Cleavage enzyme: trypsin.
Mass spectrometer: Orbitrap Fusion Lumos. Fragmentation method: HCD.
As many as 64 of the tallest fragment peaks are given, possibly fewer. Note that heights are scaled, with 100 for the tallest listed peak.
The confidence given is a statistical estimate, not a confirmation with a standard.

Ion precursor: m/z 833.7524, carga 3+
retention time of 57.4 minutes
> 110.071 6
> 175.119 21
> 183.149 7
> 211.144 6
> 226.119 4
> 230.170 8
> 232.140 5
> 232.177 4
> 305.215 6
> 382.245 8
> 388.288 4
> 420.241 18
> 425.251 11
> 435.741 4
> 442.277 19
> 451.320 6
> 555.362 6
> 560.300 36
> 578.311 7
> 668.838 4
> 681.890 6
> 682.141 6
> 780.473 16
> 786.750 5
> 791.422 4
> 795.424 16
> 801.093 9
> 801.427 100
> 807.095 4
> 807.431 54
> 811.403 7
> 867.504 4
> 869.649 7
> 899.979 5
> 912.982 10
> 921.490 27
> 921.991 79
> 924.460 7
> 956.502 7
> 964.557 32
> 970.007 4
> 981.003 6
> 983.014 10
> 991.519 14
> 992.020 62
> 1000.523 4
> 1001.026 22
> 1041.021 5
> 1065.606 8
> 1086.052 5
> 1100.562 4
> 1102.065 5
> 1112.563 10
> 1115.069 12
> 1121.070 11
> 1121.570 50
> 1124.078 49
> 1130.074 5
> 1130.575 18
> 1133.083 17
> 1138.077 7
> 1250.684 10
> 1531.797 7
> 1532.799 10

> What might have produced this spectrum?
(tmtpro)-DAS(ph)PGRGSHGQTPSPGALPLGR - near certain

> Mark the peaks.
110.071 is immonium H, 175.119 is y1, 226.119 is int. PGA, 232.140 is y2, 305.215 is whole tag, 420.241 is b1, 425.251 is y4-17, 435.741 is b6-98^2, 442.277 is y4, 555.362 is y5, 560.300 is b3-98, 668.838 is b11-98^2, 780.473 is y8, 801.093 is p-98^3, 811.403 is b14-98^2, 867.504 is y9, 912.982 is y19-17^2, 921.490 is y19^2, 964.557 is y10, 991.519 is y21-98^2, 1065.606 is y11, 1250.684 is y13, 1531.797 is y16, 1532.799 is y16 iso1

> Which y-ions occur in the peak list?
y1, y2, y4, y5, y8, y9, y10, y11, y13, y16 and y19.